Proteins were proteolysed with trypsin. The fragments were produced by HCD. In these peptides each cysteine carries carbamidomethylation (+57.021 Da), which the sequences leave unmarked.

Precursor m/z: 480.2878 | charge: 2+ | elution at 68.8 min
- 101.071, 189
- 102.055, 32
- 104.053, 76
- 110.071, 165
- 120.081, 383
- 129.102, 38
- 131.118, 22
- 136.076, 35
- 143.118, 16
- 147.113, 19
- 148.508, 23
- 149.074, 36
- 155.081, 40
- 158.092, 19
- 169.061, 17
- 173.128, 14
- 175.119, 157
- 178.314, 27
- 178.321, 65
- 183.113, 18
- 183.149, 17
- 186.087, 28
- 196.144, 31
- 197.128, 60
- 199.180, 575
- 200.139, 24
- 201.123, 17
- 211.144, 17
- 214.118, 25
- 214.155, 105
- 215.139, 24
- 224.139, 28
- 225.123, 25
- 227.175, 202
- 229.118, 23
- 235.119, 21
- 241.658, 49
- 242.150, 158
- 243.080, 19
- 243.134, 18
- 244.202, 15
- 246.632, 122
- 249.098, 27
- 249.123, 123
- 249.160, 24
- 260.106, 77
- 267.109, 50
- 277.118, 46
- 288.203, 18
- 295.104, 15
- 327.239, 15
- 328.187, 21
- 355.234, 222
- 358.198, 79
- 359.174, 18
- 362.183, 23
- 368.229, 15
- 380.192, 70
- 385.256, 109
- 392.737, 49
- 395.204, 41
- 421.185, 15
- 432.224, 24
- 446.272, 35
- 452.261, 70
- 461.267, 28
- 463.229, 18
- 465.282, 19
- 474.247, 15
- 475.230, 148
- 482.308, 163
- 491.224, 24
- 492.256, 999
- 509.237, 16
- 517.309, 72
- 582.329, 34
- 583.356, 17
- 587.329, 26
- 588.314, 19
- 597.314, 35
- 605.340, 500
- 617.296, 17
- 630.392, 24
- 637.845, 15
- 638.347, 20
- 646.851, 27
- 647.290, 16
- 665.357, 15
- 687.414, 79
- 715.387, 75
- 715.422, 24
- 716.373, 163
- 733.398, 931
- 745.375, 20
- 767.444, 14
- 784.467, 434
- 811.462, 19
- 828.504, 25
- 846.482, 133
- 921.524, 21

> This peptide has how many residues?
Number of residues: 8.

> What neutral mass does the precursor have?
From (m/z − 1.00728) × 2 we get 958.561 Da.

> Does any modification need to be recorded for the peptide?
No, none.

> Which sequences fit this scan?
LLQLPGYR (99%)

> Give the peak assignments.
imm Q (101.071) | imm Y (136.076) | PG internal (155.081) | y1-NH3 (158.092) | y1 (175.119) | LP-CO internal (183.149) | a2 (199.180) | LP internal (211.144) | LQ-CO internal (214.155) | b2 (227.175) | LQ internal (242.150) | y4++ (246.632) | a3 (327.239) | b3 (355.234) | y3 (395.204) | y4-H2O (474.247) | y4-NH3 (475.230) | y4 (492.256) | y5-NH3 (588.314) | y5 (605.340) | y6-NH3 (716.373) | y6 (733.398) | b7-H2O (767.444) | y7 (846.482)
Looks chimeric with: FELEHPGIAGTLR [z=3] - b2 (277.118) | y2 (288.203) | y4 (446.272) | y5 (517.309) | y6 (630.392) | y7 (687.414) | y8 (784.467) | y9 (921.524)